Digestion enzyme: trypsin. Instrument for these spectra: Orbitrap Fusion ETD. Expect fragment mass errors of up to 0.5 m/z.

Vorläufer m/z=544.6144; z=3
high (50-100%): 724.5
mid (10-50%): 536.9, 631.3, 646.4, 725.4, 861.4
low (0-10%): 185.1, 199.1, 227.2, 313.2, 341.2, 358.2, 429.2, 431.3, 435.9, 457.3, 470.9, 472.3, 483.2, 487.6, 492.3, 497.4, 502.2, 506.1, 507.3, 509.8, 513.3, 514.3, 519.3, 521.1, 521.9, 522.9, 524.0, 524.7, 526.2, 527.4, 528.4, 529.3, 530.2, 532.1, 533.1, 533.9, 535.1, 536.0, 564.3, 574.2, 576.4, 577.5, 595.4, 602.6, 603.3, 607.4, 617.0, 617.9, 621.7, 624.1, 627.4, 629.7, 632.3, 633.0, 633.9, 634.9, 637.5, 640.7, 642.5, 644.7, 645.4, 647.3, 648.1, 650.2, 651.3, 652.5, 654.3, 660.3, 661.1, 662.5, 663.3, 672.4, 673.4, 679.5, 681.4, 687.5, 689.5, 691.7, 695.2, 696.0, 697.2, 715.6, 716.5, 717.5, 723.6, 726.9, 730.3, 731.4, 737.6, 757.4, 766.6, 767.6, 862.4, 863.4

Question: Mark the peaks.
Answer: 660.3 y11^2 | 724.5 y12^2 +K | 185.1 b2 +AL | 313.2 b3 +K | 631.3 y5-NH3 | 632.3 y5-NH3 isotope

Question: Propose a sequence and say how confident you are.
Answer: ALKAVSDWIDEQEK [0.85]; something unlisted [0.15]

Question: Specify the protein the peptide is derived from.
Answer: Interleukin enhancer-binding factor 3 (Ilf3, Q9Z1X4), residues 41 to 54.

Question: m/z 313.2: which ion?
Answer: The signal at m/z 313.2 corresponds to b3, namely the first 3 residues (ALK), charge 1+.